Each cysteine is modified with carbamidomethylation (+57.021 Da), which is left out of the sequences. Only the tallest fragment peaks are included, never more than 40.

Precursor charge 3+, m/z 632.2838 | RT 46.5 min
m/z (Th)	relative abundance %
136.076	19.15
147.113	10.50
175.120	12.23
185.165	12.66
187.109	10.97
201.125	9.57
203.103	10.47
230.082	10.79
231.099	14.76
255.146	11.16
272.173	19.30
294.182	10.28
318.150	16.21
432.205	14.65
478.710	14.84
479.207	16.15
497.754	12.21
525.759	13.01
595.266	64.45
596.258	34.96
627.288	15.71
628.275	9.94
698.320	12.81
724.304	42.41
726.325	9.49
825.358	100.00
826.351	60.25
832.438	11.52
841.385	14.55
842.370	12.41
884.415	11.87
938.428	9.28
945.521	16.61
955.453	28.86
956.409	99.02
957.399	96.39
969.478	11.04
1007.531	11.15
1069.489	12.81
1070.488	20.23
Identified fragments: {"175.12": "y1+ +R", "272.17": "y2+ +P", "432.21": "y3+ +C", "595.27": "y4+ +Y", "724.30": "y5+ +E", "825.36": "y6+ +T", "627.29": "b6+", "841.39": "b8+ +VD", "956.41": "b9+ +D", "478.71": "b9++", "1069.49": "b10+ +I", "255.15": "y2-NH3+", "203.10": "internal TE-CO", "231.10": "internal TE", "136.08": "imm Y", "479.21": "b9++ isotope", "1070.49": "b10+ isotope"}
Suggested sequence: SGNRPDVDDITEYCPR with an M+1 precursor, doubtful or SGN(deam)RPDVDDITEYCPR, doubtful
Deamidation and a 13C precursor both add about 1 Da.

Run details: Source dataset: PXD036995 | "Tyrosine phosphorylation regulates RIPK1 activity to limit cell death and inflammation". Species: Homo sapiens. Sample details: strain: HEK293T; material: cells; genotype: overexpression of Flag-tagged human RIPK1; treatment: anti-Flag pull-down of Flag-RIPK1; extract: anti-Flag immunoprecipitate, in-gel tryptic digest. The proteins had been digested by trypsin. Acquired on Orbitrap Fusion with HCD.